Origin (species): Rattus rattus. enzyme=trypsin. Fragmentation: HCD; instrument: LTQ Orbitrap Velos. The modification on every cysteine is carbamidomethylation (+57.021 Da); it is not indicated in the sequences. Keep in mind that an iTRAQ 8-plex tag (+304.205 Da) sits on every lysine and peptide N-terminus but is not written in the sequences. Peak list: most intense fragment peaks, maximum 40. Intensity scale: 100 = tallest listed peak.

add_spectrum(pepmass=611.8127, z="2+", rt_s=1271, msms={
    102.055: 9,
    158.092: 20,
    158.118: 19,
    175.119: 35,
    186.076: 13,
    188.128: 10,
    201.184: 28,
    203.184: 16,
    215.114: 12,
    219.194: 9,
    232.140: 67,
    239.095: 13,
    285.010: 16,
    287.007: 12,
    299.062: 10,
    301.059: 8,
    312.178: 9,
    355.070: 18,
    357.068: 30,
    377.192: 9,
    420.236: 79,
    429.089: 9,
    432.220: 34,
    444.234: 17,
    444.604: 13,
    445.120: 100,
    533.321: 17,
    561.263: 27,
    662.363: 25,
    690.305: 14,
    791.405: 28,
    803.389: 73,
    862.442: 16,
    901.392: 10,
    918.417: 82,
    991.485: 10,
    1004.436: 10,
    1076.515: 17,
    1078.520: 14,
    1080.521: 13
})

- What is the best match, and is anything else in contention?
  DLEEAEGR
Estimated probability: 99%

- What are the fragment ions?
  175.119 y1
232.140 y2
432.220 y4
561.263 y5
690.305 y6
803.389 y7
420.236 b1
533.321 b2
662.363 b3
791.405 b4
862.442 b5
991.485 b6
158.092 y1-NH3
215.114 y2-NH3
102.055 immonium E

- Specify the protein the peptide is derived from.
  Delta-1-pyrroline-5-carboxylate synthase (Aldh18a1, A0A8I6AAN3, Rattus norvegicus), residues 410 to 417.